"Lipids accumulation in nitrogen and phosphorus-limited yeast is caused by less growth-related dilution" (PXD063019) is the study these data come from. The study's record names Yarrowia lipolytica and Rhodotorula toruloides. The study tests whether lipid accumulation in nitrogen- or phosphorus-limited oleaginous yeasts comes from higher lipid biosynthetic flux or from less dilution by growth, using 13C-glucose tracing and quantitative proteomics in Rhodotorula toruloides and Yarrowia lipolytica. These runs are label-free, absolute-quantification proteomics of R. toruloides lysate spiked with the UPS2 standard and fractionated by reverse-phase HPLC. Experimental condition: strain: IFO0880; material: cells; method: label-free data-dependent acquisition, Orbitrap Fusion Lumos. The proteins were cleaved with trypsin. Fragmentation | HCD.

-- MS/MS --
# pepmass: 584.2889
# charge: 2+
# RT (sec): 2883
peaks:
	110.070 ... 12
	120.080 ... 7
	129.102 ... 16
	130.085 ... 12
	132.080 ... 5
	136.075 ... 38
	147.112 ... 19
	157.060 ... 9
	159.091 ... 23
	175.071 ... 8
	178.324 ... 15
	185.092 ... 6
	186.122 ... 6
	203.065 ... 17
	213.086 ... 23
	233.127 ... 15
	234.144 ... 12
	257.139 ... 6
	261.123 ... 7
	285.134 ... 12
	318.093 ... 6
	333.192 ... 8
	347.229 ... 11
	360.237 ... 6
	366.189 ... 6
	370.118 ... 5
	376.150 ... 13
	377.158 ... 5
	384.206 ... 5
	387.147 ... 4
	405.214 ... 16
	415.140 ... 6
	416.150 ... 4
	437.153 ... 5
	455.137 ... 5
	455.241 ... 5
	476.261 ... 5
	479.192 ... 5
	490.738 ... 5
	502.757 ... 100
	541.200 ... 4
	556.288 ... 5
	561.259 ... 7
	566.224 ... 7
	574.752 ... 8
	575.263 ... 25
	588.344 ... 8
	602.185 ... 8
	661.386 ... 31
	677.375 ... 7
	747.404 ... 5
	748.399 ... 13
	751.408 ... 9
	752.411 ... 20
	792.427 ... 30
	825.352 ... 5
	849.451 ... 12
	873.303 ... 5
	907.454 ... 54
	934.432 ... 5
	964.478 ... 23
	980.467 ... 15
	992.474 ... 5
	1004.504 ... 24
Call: YPDMGSAVLSK
Conf.: very high, 99%
Runners-up: n/a
Modified residues: none | Elemental formula: C51H82N12O17S | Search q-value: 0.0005 | Neutral mass: 1166.563 Da | Residues the ladder does not order: G5-V8
Fragment ions: 129.10 is y1-H2O | 130.09 is y1-NH3 | 136.08 is immonium Y | 147.11 is y1 | 185.09 is int. PD-CO | 213.09 is int. PD | 233.13 is a2 | 234.14 is y2 | 261.12 is b2 | 347.23 is y3 | 376.15 is b3 | 502.76 is y10^2 | 661.39 is y7 | 792.43 is y8 | 907.45 is y9 | 934.43 is b9 | 1004.50 is y10